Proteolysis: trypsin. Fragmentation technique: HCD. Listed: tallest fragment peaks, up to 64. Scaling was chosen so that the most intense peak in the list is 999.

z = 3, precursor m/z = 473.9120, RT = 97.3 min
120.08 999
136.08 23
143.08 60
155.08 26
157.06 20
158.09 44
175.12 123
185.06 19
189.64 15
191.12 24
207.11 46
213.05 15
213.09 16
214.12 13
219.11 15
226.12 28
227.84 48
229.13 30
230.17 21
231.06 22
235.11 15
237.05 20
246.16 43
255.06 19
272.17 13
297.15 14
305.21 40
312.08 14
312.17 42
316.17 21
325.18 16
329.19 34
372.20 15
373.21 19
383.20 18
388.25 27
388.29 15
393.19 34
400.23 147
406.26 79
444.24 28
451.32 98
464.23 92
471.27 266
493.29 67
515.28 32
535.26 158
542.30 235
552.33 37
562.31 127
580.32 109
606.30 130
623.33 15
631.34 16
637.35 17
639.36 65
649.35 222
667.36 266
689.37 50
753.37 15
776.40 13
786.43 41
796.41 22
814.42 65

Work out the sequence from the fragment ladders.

With m/z 473.9120 and charge 3+, the precursor has a neutral mass of 1418.714 Da.

Reading the y ions from the C-terminus, with water plus a proton (19.018) as the start:
y1 175.12: +156.10 = R
y2 246.16: +71.04 = A
y3 393.19: +147.03 = M(+15.99)
y4 464.23: +71.04 = A
y5 535.26: +71.03 = A
y6 606.30: +71.04 = A
y7 753.37: +147.07 = F
Step from the last y ion to MH+: 666.35 = a gap that this step does not resolve

b series | from N-terminus | start H+ (1.007):
b1 406.26: +405.25 = T with the terminal +304.21
b2 493.29: +87.03 = S
b3 580.32: +87.03 = S
b4 667.36: +87.04 = S
b5 814.42: +147.06 = F

Answer: the peptide is (tmtpro)-TSSSFAAAM(ox)AR, with calculated mass 1418.715 Da.

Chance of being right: 0.99
What each peak is:
imm F 120.08
int. AA 143.08
y_1-NH3 158.09
y_1 175.12
int. FA-CO 191.12
int. SF-CO 207.11
int. AAA 214.12
int. FA 219.11
y_2-NH3 229.13
int. SF 235.11
y_2 246.16
intact tag 305.21
y_3-CH4SO 329.19
y_3 393.19
y_4-CH4SO 400.23
b_1 406.26
y_4 464.23
y_5-CH4SO 471.27
b_2 493.29
y_5 535.26
y_6-CH4SO 542.30
a_3 552.33
b_3-H2O 562.31
b_3 580.32
y_6 606.30
a_4 639.36
b_4-H2O 649.35
b_4 667.36
y_7-CH4SO 689.37
y_7 753.37
y_8-CH4SO 776.40
a_5 786.43
b_5-H2O 796.41
b_5 814.42